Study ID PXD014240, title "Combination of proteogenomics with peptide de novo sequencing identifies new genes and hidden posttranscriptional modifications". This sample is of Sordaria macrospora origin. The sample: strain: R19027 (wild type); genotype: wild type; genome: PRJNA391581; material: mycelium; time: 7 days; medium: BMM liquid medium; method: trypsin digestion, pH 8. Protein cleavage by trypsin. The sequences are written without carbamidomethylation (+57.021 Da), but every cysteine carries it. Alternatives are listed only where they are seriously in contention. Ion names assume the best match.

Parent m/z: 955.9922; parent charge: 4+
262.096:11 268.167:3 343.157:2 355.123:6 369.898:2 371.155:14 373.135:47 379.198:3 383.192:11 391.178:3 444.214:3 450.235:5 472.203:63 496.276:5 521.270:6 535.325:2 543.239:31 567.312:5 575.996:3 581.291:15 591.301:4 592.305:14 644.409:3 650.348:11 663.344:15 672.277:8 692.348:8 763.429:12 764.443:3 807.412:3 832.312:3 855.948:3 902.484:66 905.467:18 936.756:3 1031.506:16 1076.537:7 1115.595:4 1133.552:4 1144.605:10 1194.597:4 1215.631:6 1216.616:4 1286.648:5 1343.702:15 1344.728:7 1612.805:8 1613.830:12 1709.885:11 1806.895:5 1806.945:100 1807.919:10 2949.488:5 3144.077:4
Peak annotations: 268.167: internal PVA | 355.123: b(3)-H2O | 371.155: internal PSGE | 373.135: b(3) | 379.198: internal PPPS | 383.192: internal PVAD | 391.178: y(3) | 450.235: internal PPPSA | 472.203: b(4) | 496.276: internal PVADL | 521.270: internal PPPSAA | 535.325: internal PVAPVA | 543.239: b(5) | 581.291: internal PSGEPI | 591.301: y(5) | 672.277: b(6) | 692.348: y(6) | 902.484: y(8) | 1031.506: y(9) | 1144.605: y(10) | 1215.631: y(11) | 1343.702: y(27)++ | 1709.885: y(17) | 1806.945: y(18)
Best candidate: (+42.01)-SDQVAEPVAPVADLPSGEPIPPPSAAAALEPITSIDEK [90%]
Mods: acetylation on the N-terminus
Elemental formula: C169H270N40O60
Calculated mass: 3819.9306 Da
Explained intensity: 71%
Cleavages seen: 14 of 37
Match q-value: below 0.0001
Protein: Uncharacterized protein (SMACR_00091, A0A8S8ZTL8)
Protein positions: 2-39
Protein's organism: Sordaria macrospora
Precursor neutral mass: 3819.940 Da